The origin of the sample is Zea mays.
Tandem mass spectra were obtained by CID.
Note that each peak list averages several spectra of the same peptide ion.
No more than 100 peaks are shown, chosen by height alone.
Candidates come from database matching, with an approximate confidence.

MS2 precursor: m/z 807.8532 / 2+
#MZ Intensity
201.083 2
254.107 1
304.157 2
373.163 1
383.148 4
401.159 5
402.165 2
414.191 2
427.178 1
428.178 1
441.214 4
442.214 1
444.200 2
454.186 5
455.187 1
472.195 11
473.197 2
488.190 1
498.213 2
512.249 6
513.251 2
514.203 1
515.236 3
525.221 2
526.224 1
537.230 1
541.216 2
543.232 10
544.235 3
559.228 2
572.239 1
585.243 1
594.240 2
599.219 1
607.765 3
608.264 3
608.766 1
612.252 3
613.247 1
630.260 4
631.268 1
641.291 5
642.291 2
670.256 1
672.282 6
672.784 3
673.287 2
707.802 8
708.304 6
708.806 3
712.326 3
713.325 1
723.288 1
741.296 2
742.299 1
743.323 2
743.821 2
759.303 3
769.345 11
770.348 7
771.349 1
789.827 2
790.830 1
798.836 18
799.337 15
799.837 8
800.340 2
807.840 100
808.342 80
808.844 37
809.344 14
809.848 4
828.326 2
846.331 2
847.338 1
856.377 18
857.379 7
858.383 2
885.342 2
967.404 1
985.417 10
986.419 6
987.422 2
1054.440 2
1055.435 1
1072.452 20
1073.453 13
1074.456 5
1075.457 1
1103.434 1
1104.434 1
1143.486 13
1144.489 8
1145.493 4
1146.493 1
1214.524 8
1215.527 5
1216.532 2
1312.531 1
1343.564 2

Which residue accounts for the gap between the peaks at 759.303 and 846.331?
A difference of 87.028 is observed; it matches serine (S), residue mass 87.032.

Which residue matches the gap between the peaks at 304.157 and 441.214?
The spacing of 137.057 matches histidine (H), whose residue mass is 137.059.

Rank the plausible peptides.
EAAEAASESGAEAHER
Confidence: firm

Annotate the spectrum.
mz,ion
304.16,y2
441.21,y3
512.25,y4
641.29,y5
712.33,y6
769.35,y7
856.38,y8
985.42,y9
1072.45,y10
1143.49,y11
572.24,y11++
1214.52,y12
607.77,y12++
1343.56,y13
672.28,y13++
707.80,y14++
743.32,y15++
201.08,b2
401.16,b4
472.20,b5
543.23,b6
630.26,b7
759.30,b8
846.33,b9
1103.43,b12
967.40,y9-H2O
1054.44,y10-H2O
254.11,b3-H2O
383.15,b4-H2O
454.19,b5-H2O
525.22,b6-H2O
612.25,b7-H2O
741.30,b8-H2O
828.33,b9-H2O
885.34,b10-H2O
373.16,a4
444.20,a5
515.24,a6
798.84,p-H2O++
807.84,p++
402.17,b4 M+1
442.21,y3 M+1
455.19,b5-H2O M+1
473.20,b5 M+1
513.25,y4 M+1
526.22,b6-H2O M+1
544.24,b6 M+1
608.26,y12++ M+1
608.77,y12++ M+2
613.25,b7-H2O M+1
631.27,b7 M+1
642.29,y5 M+1
672.78,y13++ M+1
673.29,y13++ M+2
708.30,y14++ M+1
708.81,y14++ M+2
713.33,y6 M+1
742.30,b8-H2O M+1
743.82,y15++ M+1
770.35,y7 M+1
771.35,y7 M+2
799.34,p-H2O++ M+1
799.84,p-H2O++ M+2
800.34,p-H2O++ M+3
808.34,p++ M+1
808.84,p++ M+2
809.34,p++ M+3
847.34,b9 M+1
857.38,y8 M+1
858.38,y8 M+2
986.42,y9 M+1
987.42,y9 M+2
1055.44,y10-H2O M+1
1073.45,y10 M+1
1074.46,y10 M+2
1075.46,y10 M+3
1104.43,b12 M+1
1144.49,y11 M+1
1145.49,y11 M+2
1146.49,y11 M+3
1215.53,y12 M+1
1216.53,y12 M+2

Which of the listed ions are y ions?
y2, y3, y4, y5, y6, y7, y8, y9, y10, y11, y12, y13, y14 and y15.

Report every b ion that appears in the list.
b2, b4, b5, b6, b7, b8, b9 and b12.

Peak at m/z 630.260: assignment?
m/z 630.260 is due to b7, that is, the first 7 residues (EAAEAAS), charge 1+.